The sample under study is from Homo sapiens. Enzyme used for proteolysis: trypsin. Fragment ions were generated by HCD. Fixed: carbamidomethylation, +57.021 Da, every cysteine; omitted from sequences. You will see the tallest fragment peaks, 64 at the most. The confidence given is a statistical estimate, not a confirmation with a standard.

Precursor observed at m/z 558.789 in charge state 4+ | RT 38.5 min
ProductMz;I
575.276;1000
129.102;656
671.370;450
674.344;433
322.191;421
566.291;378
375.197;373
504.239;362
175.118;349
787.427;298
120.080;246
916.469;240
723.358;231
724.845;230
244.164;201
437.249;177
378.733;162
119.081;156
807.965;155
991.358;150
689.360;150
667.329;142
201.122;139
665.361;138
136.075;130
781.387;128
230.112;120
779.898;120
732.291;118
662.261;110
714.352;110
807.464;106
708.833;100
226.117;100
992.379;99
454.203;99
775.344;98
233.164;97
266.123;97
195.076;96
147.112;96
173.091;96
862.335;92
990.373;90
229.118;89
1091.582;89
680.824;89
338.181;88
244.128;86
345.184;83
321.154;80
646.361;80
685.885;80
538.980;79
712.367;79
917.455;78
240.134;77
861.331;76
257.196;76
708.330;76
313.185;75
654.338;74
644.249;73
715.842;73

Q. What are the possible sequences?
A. {"KKEEGVIDSSDKEIVAEAER": "99%"}

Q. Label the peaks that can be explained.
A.
b2++: 129.102
y1: 175.118
int. ID-CO: 201.122
int. ID: 229.118
int. DK: 244.128
b2: 257.196
y3: 375.197
y4: 504.239
y5: 575.276
b6-NH3: 654.338
y12++: 667.329
b6: 671.370
y6: 674.344
b13-H2O++: 714.352
y13-H2O++: 715.842
b13++: 723.358
y13++: 724.845
b14++: 779.898
y14++: 781.387
y7: 787.427
y8: 916.469

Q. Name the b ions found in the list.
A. b2, b6, b13 and b14.

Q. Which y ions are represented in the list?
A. y1, y3, y4, y5, y6, y7, y8, y12, y13 and y14.

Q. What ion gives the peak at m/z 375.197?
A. Peak m/z 375.197 -> y3: the last 3 residues (AER), charge 1+.

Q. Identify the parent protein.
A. Eukaryotic translation initiation factor 5 (EIF5, P55010), residues 250 to 269.